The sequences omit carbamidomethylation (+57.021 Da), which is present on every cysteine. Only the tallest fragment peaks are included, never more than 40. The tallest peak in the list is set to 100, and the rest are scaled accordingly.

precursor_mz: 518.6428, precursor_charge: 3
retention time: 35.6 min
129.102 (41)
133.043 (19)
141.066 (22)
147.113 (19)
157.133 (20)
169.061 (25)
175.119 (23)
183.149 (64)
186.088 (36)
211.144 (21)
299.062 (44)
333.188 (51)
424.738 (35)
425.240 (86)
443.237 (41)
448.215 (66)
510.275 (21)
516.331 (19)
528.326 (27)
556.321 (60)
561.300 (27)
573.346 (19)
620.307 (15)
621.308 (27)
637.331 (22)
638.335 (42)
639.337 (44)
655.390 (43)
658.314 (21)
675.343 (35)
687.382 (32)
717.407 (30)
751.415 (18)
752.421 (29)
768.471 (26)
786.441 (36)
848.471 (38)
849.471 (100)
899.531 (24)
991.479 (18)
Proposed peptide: RTGQIVLVNNIQAK, probability 0.99
Elemental formula: C67H120N22O20; Precursor error: +1.1 ppm; Matched intensity: 25%; Source protein: Dehydrogenase/reductase SDR family member 7C (Dhrs7c, Q8CHS7); Location: 169-182; Species: Mus musculus; Measured neutral mass: 1552.907 Da; Order not fixed by the main ion series: R1-Q4, N9-A13
Labelled peaks: y1-18 = 129.10 | y1 = 147.11 | b4 = 443.24 | a5 = 528.33 | b5 = 556.32 | b6 = 655.39 | y6 = 687.38 | b7 = 768.47 | y7 = 786.44 | y8 = 899.53

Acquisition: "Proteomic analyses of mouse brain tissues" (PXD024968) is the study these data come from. The biological source of the sample is Mus musculus. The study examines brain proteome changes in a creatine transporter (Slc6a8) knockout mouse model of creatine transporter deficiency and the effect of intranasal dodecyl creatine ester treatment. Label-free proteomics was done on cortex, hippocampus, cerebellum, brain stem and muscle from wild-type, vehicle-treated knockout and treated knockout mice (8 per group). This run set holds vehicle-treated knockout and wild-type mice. Cleavage enzyme: trypsin. Which instrument and fragmentation? Q Exactive HF and HCD.